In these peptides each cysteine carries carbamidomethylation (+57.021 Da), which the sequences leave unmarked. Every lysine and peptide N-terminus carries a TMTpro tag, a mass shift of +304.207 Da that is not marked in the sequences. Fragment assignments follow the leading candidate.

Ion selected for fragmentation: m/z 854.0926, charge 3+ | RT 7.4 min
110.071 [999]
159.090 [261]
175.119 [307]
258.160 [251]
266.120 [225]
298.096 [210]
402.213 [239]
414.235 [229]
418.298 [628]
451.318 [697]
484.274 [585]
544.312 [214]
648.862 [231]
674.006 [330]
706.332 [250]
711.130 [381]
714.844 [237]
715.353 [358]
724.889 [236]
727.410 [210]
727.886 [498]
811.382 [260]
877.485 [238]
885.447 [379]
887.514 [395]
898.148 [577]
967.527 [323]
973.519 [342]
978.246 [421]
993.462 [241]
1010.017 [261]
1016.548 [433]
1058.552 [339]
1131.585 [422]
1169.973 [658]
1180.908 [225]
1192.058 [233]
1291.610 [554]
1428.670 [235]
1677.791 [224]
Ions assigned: imm. H at 110.071, y1 at 175.119, int(HC) at 298.096, b5^2 at 414.235, b1 at 418.298, b7-H2O^2 at 484.274, y12-NH3^2 at 706.332, y12^2 at 714.844, b10^2 at 715.353, y8 at 887.514, b7-H2O at 967.527, y9 at 1016.548, y10 at 1131.585, y11 at 1291.610, y12 at 1428.670
Putative peptide: IGTHNGTFHCDEALACALLR (prob. 0.90)
Modified residues: only the fixed ones
Calculated mass: 2559.2647 Da
Cleavages seen: 8 of 19
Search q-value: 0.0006
Source protein: MYG1 exonuclease (MYG1, Q9HB07)
Species: Homo sapiens

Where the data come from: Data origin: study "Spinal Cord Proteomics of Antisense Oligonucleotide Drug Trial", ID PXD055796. The sample analysed here came from Homo sapiens. Conditions of this sample: run type: fraction series; material: spinal cord tissue; extract: high-pH reversed-phase peptide fraction; fraction: 87. Proteins were digested with trypsin. The instrument was Orbitrap Astral, and the fragmentation method was HCD.